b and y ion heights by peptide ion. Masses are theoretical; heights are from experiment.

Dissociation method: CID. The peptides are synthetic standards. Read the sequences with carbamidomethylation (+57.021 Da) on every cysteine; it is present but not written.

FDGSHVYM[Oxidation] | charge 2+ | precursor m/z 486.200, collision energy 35
166.053 <55> <y_1+>
263.103 <51> <b_2+>
320.124 <3> <b_3+>
329.117 <38> <y_2+>
355.152 <3> <y_6++>
403.677 <8> <b_7++>
407.156 <2> <b_4+>
412.666 <7> <y_7++>
428.185 <8> <y_3+>
544.215 <12> <b_5+>
565.244 <9> <y_4+>
643.283 <31> <b_6+>
652.276 <3> <y_5+>
709.297 <99> <y_6+>
806.347 <100> <b_7+>
824.324 <20> <y_7+>

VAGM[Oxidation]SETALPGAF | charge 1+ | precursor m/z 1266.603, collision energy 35
391.198 <1> <y_4+>
504.282 <3> <y_5+>
575.319 <2> <y_6+>
692.292 <2> <b_7+>
763.329 <9> <b_8+>
805.409 <2> <y_8+>
876.413 <100> <b_9+>
892.441 <2> <y_9+>
973.466 <2> <b_10+>
1030.487 <4> <b_11+>
1096.498 <3> <y_11+>
1101.525 <37> <b_12+>

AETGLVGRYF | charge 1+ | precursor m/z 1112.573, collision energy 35
472.240 <3> <b_5+>
542.272 <3> <y_4+>
571.309 <3> <b_6+>
641.341 <2> <y_5+>
754.425 <2> <y_6+>
784.431 <26> <b_8+>
811.446 <5> <y_7+>
912.494 <100> <y_8+>
947.495 <12> <b_9+>

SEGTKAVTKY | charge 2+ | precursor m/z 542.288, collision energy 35
182.081 <8> <y_1+>
217.082 <27> <b_2+>
274.103 <4> <b_3+>
310.176 <17> <y_2+>
355.216 <3> <y_6++>
375.151 <8> <b_4+>
405.740 <1> <y_7++>
411.224 <19> <y_3+>
434.250 <100> <y_8++>
451.751 <22> <b_9++>
498.772 <7> <y_9++>
503.246 <10> <b_5+>
510.292 <14> <y_4+>
574.283 <9> <b_6+>
581.329 <20> <y_5+>
673.352 <53> <b_7+>
709.424 <16> <y_6+>
774.399 <78> <b_8+>
810.472 <7> <y_7+>
867.493 <46> <y_8+>
902.494 <26> <b_9+>

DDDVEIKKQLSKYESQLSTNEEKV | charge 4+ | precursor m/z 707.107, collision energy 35
231.061 <7> <b_2+>
246.181 <4> <y_2+>
309.658 <1> <y_5++>
346.088 <25> <b_3+>
357.849 <2> <b_9+++>
360.182 <2> <y_6++>
375.224 <8> <y_3+>
395.543 <4> <b_10+++>
403.698 <3> <y_7++>
445.157 <8> <b_4+>
460.240 <3> <y_8++>
504.266 <5> <y_4+>
518.926 <2> <y_13+++>
521.607 <2> <b_13+++>
524.269 <2> <y_9++>
536.269 <3> <b_9++>
547.937 <2> <y_14+++>
564.621 <2> <b_14+++>
567.786 <2> <y_10++>
574.199 <9> <b_5+>
585.632 <4> <y_15+++>
592.812 <9> <b_10++>
593.632 <7> <b_15+++>
618.309 <27> <y_5+>
628.318 <4> <y_16+++>
636.328 <22> <b_11++>
671.016 <11> <y_17+++>
674.013 <47> <b_17+++>
687.283 <12> <b_6+>
713.838 <8> <y_12++>
719.357 <33> <y_6+>
736.706 <5> <b_19+++>
751.409 <17> <y_19+++>
774.720 <8> <b_20+++>
777.886 <4> <y_13++>
781.907 <2> <b_13++>
794.423 <55> <y_20+++>
806.389 <100> <y_7+>
815.378 <8> <b_7+>
821.402 <20> <y_14++>
827.446 <61> <y_21+++>
846.428 <26> <b_14++>
860.749 <81> <b_22+++>
865.789 <49> <y_22+++>
877.944 <7> <y_15++>
889.944 <10> <b_15++>
903.447 <19> <b_23+++>
904.131 <22> <y_23+++>
919.473 <32> <y_8+>
941.973 <7> <y_16++>
943.473 <11> <b_8+>
953.973 <60> <b_16++>
1006.021 <3> <y_17++>
1010.515 <41> <b_17++>
1047.532 <3> <y_9+>
1054.031 <8> <b_18++>
1070.068 <3> <y_18++>
1071.532 <1> <b_9+>
1104.555 <6> <b_19++>
1126.610 <1> <y_19++>
1134.564 <2> <y_10+>
1161.577 <3> <b_20++>
1184.616 <1> <b_10+>
1226.098 <3> <b_21++>
1290.619 <5> <b_22++>

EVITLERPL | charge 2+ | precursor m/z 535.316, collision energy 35
229.118 <19> <b_2+>
342.202 <10> <b_3+>
364.719 <7> <y_6++>
385.256 <78> <y_3+>
421.261 <24> <y_7++>
443.250 <10> <b_4+>
470.795 <1> <y_8++>
514.298 <100> <y_4+>
556.334 <13> <b_5+>
627.382 <33> <y_5+>
685.377 <8> <b_6+>
728.430 <52> <y_6+>
841.478 <32> <b_7+>

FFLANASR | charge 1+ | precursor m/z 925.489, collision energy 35
262.151 <4> <y_2+>
295.144 <43> <b_2+>
333.188 <42> <y_3+>
408.228 <64> <b_3+>
447.231 <34> <y_4+>
479.265 <17> <b_4+>
518.268 <42> <y_5+>
593.308 <55> <b_5+>
631.352 <74> <y_6+>
664.345 <100> <b_6+>
751.377 <43> <b_7+>
778.421 <36> <y_7+>

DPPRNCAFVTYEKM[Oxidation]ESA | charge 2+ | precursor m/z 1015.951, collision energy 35
581.260 <1> <y_5+>
861.385 <1> <y_14++>
909.911 <3> <y_15++>
927.911 <9> <b_15++>
958.420 <100> <b_8+>
971.427 <2> <b_16++>
974.414 <2> <y_8+>

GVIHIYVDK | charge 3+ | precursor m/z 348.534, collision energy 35
157.097 <13> <b_2+>
342.197 <4> <b_6++>
361.208 <1> <y_3+>
387.711 <3> <y_6++>
444.253 <100> <y_7++>

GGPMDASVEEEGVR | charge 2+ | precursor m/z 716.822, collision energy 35
212.103 <2> <b_3+>
274.187 <2> <y_2+>
331.209 <16> <y_3+>
343.143 <5> <b_4+>
452.722 <2> <y_8++>
458.170 <16> <b_5+>
460.251 <22> <y_4+>
529.208 <20> <b_6+>
589.294 <32> <y_5+>
616.240 <12> <b_7+>
659.801 <100> <y_12++>
688.312 <3> <y_13++>
817.405 <44> <y_7+>
844.351 <9> <b_9+>
904.437 <100> <y_8+>
973.393 <7> <b_10+>
975.474 <66> <y_9+>
1090.501 <46> <y_10+>
1102.436 <9> <b_11+>
1159.457 <3> <b_12+>
1221.542 <4> <y_11+>
1258.526 <10> <b_13+>

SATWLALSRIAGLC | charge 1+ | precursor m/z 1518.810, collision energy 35
446.203 <1> <b_4+>
559.287 <2> <b_5+>
630.325 <1> <b_6+>
689.376 <4> <y_6+>
743.409 <4> <b_7+>
776.408 <3> <y_7+>
830.441 <2> <b_8+>
889.492 <4> <y_8+>
960.530 <4> <y_9+>
986.542 <27> <b_9+>
1073.614 <4> <y_10+>
1099.626 <9> <b_10+>
1170.663 <9> <b_11+>
1227.684 <15> <b_12+>
1259.693 <11> <y_11+>
1340.769 <100> <b_13+>
1360.741 <7> <y_12+>
1431.778 <1> <y_13+>

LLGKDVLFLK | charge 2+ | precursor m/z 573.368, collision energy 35
227.175 <13> <b_2+>
260.197 <8> <y_2+>
284.197 <2> <b_3+>
310.213 <2> <y_5++>
313.697 <8> <b_6++>
407.265 <14> <y_3+>
412.292 <4> <b_4+>
431.773 <6> <y_7++>
443.773 <2> <b_8++>
460.284 <82> <y_8++>
500.315 <2> <b_9++>
516.826 <65> <y_9++>
520.349 <8> <y_4+>
527.319 <22> <b_5+>
619.418 <57> <y_5+>
626.387 <5> <b_6+>
734.445 <42> <y_6+>
739.471 <11> <b_7+>
862.540 <6> <y_7+>
886.540 <22> <b_8+>
919.561 <100> <y_8+>
999.624 <21> <b_9+>
1032.645 <3> <y_9+>

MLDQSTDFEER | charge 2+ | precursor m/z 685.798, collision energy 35
245.132 <22> <b_2+>
304.162 <14> <y_2+>
360.159 <19> <b_3+>
398.677 <1> <y_6++>
433.204 <20> <y_3+>
488.217 <21> <b_4+>
506.223 <4> <y_8++>
563.736 <17> <y_9++>
575.249 <18> <b_5+>
580.273 <31> <y_4+>
620.278 <18> <y_10++>
676.297 <33> <b_6+>
695.299 <33> <y_5+>
791.324 <13> <b_7+>
796.347 <64> <y_6+>
883.379 <100> <y_7+>
938.392 <8> <b_8+>
1011.438 <31> <y_8+>
1067.435 <7> <b_9+>
1126.465 <99> <y_9+>
1196.478 <5> <b_10+>
1239.549 <5> <y_10+>

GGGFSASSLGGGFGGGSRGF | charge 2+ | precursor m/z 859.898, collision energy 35
319.140 <1> <b_4+>
379.209 <4> <y_3+>
406.172 <1> <b_5+>
449.712 <2> <y_10++>
466.241 <3> <y_4+>
477.209 <4> <b_6+>
478.223 <1> <y_11++>
523.262 <8> <y_5+>
534.765 <1> <y_12++>
564.241 <4> <b_7+>
580.284 <16> <y_6+>
621.797 <4> <y_14++>
637.305 <36> <y_7+>
651.273 <6> <b_8+>
657.315 <3> <y_15++>
700.831 <5> <y_16++>
748.847 <20> <b_18++>
764.357 <17> <b_9+>
774.365 <8> <y_17++>
777.358 <17> <b_19++>
784.374 <16> <y_8+>
802.876 <18> <y_18++>
821.379 <18> <b_10+>
831.387 <11> <y_19++>
841.395 <51> <y_9+>
878.400 <3> <b_11+>
898.417 <35> <y_10+>
935.422 <5> <b_12+>
955.438 <100> <y_11+>
1068.522 <26> <y_12+>
1082.490 <9> <b_13+>
1139.512 <5> <b_14+>
1155.554 <27> <y_13+>
1196.533 <6> <b_15+>
1242.586 <34> <y_14+>
1253.555 <2> <b_16+>
1313.623 <12> <y_15+>
1340.587 <2> <b_17+>
1400.655 <10> <y_16+>